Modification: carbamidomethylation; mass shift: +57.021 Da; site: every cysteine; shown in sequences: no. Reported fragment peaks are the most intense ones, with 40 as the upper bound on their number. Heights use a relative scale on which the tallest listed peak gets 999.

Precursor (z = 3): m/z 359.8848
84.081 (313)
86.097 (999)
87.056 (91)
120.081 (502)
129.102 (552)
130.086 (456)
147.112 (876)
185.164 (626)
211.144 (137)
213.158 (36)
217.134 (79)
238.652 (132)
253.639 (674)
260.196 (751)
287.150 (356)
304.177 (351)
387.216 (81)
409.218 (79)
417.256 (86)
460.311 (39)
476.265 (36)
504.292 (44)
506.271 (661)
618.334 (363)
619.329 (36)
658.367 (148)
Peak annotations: 147.112 y1 +K, 260.196 y2 +L, 460.311 y4 +TV, 304.177 b2 +FR, 417.256 b3 +I, 504.292 b4 +S, 618.334 b5 +N, 129.102 y1-H2O, 130.086 y1-NH3, 287.150 b2-NH3, 185.164 VL-CO internal, 213.158 VL internal, 84.081 immonium K-NH3, 86.097 immonium L/I, 87.056 immonium N, 120.081 immonium F
Sequence: FRISNTVLK [near certain]
PTMs: none
Explained intensity: 76%
Bonds covered: 6 of 8
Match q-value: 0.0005
From protein: Outer-membrane porin D (oprQ, Q88R66)
Residues: 132-140

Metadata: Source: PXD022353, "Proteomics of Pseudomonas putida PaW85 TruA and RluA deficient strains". Organism of origin: Pseudomonas putida KT2440. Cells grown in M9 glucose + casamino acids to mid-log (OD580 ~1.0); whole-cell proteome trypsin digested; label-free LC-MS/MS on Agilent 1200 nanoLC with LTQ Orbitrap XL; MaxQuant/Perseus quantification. Protein digestion was performed with trypsin. Analysis was carried out on LTQ Orbitrap XL.